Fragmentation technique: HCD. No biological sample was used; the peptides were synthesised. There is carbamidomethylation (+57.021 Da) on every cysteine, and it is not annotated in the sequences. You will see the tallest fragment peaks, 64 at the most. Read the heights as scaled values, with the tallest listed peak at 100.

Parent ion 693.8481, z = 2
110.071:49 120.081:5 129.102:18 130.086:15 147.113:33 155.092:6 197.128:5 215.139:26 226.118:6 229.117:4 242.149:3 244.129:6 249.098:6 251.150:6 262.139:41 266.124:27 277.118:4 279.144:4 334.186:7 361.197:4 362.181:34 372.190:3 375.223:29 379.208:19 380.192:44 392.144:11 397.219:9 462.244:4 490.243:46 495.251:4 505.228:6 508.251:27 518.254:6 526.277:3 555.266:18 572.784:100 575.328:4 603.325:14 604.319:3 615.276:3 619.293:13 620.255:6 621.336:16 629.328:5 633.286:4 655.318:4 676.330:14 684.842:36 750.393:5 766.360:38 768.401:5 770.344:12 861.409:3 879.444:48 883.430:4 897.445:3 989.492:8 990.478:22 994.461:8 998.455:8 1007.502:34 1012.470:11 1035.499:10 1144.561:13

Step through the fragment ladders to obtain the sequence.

The precursor at m/z 693.8481 with charge 2+ has a neutral mass of 1385.682 Da.

With water plus a proton (19.018) as the starting point, the y ladder from the C-terminus reads:
y1 147.113: +128.095 = K
y2 262.139: +115.026 = D
y3 375.223: +113.084 = L/I
y5 619.293: +244.070 = a mass that would fit D + E, or M(+15.99) + P
y6 766.360: +147.067 = F
y7 879.444: +113.084 = L/I
y8 1007.502: +128.058 = Q
y9 1144.561: +137.059 = H
From the last y ion to the whole peptide (MH+): 242.13 = a mass that would fit E + L/I, or K + N

In the b series, reading runs from the N-terminus and begins at a proton (1.007):
b? 380.192: +379.185 = residues left unassigned
b? 508.251: +128.059 = Q
b? 621.336: +113.085 = L/I
b? 768.401: +147.065 = F
b? 897.445: +129.044 = E
b? 1012.470: +115.025 = D
End of the b ladder to MH+ - H2O: 356.21 = residues left unassigned

Reading, N- to C-terminus: [242.13 Da]HQLFEDLDK (unresolved stretches are given as masses). Any L could be I.

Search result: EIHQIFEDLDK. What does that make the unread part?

EI weighs 242.127, for the gap of 242.13.
Total: 1385.683 Da calculated, 1385.682 Da from the precursor.

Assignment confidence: very strong, 99%
Peak identities: imm. H at 110.071 | imm. F at 120.081 | y1-H2O at 129.102 | y1-NH3 at 130.086 | y1 at 147.113 | a2 at 215.139 | int. DL at 229.117 | int. QI at 242.149 | y2-H2O at 244.129 | int. IH at 251.150 | y2 at 262.139 | int. HQ at 266.124 | int. FE at 277.118 | b3-H2O at 362.181 | y3 at 375.223 | int. IHQ at 379.208 | b3 at 380.192 | int. FED at 392.144 | y8-H2O(2+) at 495.251 | int. IFED at 505.228 | b4 at 508.251 | int. HQIF at 526.277 | y9(2+) at 572.784 | b5-H2O at 603.325 | y5 at 619.293 | b5 at 621.336 | y10(2+) at 629.328 | p-H2O(2+) at 684.842 | b6-H2O at 750.393 | y6 at 766.360 | b6 at 768.401 | y7 at 879.444 | b7 at 897.445 | y8-H2O at 989.492 | y8-NH3 at 990.478 | b8-H2O at 994.461 | y8 at 1007.502 | b8 at 1012.470 | y9 at 1144.561